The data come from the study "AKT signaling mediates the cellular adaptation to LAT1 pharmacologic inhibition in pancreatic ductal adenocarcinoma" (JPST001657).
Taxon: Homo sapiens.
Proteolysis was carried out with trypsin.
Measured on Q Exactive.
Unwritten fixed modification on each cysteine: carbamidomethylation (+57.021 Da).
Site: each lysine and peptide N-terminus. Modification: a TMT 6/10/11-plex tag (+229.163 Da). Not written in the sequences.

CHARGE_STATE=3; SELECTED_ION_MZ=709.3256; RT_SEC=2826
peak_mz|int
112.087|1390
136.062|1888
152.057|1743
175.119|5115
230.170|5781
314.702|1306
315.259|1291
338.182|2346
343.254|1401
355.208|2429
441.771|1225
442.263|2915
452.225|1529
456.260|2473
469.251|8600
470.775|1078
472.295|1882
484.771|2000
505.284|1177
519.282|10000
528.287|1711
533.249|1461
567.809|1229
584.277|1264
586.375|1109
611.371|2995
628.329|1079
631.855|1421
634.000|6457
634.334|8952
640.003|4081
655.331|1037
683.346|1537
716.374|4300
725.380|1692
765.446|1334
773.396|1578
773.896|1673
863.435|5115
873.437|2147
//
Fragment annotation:
mz,ion
175.119,y1 +R
533.249,y4 +NPM(+15.99)
343.254,b1 +I
472.295,b2 +E
314.702,b3 2+ +R
456.260,b6 2+ +PGE
484.771,b7 2+ +G
355.208,y3-CH4SO
469.251,y4-CH4SO
584.277,y5-CH4SO
683.346,y6-CH4SO
611.371,b3-NH3
765.446,b5-NH3
519.282,b8-H3PO4 2+
567.809,b9-H3PO4 2+
315.259,a1
112.087,imm R-NH3
230.170,whole tag
Proposed peptides: {"IERPGEGS(+79.97)PM(+15.99)VDNPM(+15.99)R": "firm, 99%"}
PTMs: phosphorylation on S8, oxidation on M10 and oxidation on M15
Error: +0.6 ppm
Matched intensity: 49%
Cleavages seen: 7 of 15
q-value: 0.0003
Source protein: E3 ubiquitin-protein ligase UHRF1 (UHRF1, Q96T88)